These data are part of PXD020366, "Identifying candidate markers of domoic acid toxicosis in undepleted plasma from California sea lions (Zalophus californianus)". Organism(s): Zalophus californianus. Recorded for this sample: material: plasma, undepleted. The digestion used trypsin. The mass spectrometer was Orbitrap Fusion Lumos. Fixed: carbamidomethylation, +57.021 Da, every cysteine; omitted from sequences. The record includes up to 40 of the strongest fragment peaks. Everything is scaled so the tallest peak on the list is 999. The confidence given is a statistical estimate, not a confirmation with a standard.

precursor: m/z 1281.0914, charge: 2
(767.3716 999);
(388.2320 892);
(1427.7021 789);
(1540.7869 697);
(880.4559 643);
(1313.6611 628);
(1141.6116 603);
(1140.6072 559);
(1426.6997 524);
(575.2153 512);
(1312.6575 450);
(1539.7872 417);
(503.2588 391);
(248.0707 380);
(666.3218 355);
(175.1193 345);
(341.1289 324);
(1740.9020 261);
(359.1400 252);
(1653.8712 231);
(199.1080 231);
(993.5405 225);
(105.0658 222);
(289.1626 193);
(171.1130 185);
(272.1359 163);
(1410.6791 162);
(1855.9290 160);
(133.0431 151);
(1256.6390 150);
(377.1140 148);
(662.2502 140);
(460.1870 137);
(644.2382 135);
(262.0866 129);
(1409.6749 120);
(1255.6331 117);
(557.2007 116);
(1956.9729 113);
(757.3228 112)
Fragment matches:
Imm-C(cam): 133.0431
int(PT-CO): 171.1130
y1: 175.1193
int(PT): 199.1080
b2: 248.0707
int(TC): 262.0866
y2-NH3: 272.1359
y2: 289.1626
int(CPT-H2O): 341.1289
int(CPT): 359.1400
int(CTD): 377.1140
y3: 388.2320
int(PTCT): 460.1870
y4: 503.2588
int(PTCTD): 575.2153
int(PTCTDS): 662.2502
y5: 666.3218
y6: 767.3716
y7: 880.4559
y8: 993.5405
y9: 1140.6072
y9 M+1: 1141.6116
y10: 1255.6331
y10 M+1: 1256.6390
y11: 1312.6575
y11 M+1: 1313.6611
y12-NH3: 1409.6749
y12-NH3 M+1: 1410.6791
y12: 1426.6997
y12 M+1: 1427.7021
y13: 1539.7872
y13 M+1: 1540.7869
Call: SCPTCTDSLLNGDFIITYDVNR (confidence 99%)
Modifications: only the fixed ones; Molecular formula: C108H169N29O39S2; Calculated monoisotopic mass: 2560.1574 Da; Backbone bonds with an ion: 14 of 21; Species: Zalophus californianus; Neutral mass: 2560.168 Da; Order not shown by the fragments: S1-C2, P3-L9